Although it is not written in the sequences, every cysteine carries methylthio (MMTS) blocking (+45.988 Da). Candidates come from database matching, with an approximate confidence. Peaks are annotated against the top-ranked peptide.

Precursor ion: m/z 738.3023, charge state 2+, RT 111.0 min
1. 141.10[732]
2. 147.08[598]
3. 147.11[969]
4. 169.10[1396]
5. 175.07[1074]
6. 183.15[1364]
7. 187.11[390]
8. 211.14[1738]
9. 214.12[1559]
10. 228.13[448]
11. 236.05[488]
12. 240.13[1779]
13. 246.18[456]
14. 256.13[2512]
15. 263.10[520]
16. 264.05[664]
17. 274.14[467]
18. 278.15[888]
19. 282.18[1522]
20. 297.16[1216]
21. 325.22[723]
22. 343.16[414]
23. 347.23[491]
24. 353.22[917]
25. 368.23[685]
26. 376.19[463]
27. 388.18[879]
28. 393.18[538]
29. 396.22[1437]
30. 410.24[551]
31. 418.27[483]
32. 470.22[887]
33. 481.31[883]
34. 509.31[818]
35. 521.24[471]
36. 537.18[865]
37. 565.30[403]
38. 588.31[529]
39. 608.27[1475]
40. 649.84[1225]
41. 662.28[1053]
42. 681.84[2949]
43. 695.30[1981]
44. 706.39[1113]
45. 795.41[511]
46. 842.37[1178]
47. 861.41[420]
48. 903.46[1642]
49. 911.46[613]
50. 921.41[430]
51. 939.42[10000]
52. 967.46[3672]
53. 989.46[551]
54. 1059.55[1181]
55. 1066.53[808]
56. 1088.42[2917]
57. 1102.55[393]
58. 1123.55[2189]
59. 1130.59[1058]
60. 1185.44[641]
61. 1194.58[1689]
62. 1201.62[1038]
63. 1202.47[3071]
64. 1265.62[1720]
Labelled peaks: {"147.08": "a2", "147.11": "y1", "169.10": "internal SV-18", "175.07": "b2", "187.11": "internal SV", "214.12": "internal VN", "236.05": "internal NC-28", "256.13": "b3-18", "264.05": "internal NC", "274.14": "b3", "278.15": "y2", "388.18": "b4", "393.18": "y3", "470.22": "y8(2+)", "521.24": "y4", "537.18": "b5", "608.27": "y5", "662.28": "internal PFSSQD", "695.30": "y6", "842.37": "y7", "921.41": "y8-18", "939.42": "y8", "1088.42": "y9", "1185.44": "y10-17", "1202.47": "y10"}
Putative peptide: SSVNCPFSSQDMK (confidence 0.99)
Theoretical neutral mass: 1474.5891 Da
Matched intensity: 47%
Backbone bonds with an ion: 11 of 12
From protein: ATP-dependent RNA helicase A (Dhx9, O70133)
Position in protein: 1027-1039
Measured neutral mass: 1474.590 Da

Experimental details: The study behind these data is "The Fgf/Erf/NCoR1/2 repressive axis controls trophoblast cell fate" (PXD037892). The specimen is from Mus musculus. The study asks how Fgf/Erk signalling inhibition in mouse trophoblast stem cells turns the repressor Erf into a partner of the NCoR1/2 co-repressor complex to drive differentiation. Flag-tagged Erf or Tbl1x was pulled down from nuclear extracts of PD0325901-treated cells and interactors were identified by mass spectrometry. These two runs are Tbl1x-3xFlag pull-downs after PD treatment. Cleaved with trypsin. Dissociation method: HCD.